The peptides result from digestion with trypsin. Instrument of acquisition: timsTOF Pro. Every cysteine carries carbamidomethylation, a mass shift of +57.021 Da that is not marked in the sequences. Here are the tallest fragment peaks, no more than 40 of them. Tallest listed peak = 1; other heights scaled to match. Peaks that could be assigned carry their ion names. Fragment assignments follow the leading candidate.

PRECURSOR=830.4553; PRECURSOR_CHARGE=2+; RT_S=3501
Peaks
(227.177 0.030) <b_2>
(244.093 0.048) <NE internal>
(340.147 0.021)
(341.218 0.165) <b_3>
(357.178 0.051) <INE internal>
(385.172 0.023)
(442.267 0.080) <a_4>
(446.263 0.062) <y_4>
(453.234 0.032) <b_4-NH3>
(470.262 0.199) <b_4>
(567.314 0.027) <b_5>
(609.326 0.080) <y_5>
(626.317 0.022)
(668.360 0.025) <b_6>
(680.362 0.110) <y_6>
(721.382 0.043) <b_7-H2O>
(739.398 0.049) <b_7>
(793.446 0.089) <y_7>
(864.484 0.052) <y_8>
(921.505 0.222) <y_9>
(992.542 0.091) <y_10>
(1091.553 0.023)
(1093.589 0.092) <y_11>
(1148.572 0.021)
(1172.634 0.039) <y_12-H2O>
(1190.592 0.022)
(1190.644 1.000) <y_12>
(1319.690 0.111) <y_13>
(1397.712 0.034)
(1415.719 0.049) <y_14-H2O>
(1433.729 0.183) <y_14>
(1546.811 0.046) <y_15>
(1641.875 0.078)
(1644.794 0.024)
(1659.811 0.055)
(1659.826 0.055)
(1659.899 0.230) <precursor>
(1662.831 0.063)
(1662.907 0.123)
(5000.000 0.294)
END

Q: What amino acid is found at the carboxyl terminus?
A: The residue is lysine (K).

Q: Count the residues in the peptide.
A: It contains 16 residues.

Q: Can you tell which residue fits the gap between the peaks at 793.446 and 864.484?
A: gap=71.038; residue=alanine (A); residue mass=71.037

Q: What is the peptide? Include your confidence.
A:
1) IINEPTAGALAYGLEK 99%

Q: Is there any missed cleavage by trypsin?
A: Zero missed sites.

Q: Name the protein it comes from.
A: Heat shock protein 70 (EDS130_LOCUS374, A0A813MPM3, Adineta ricciae), residues 179 to 194 (shared; other genes: 8).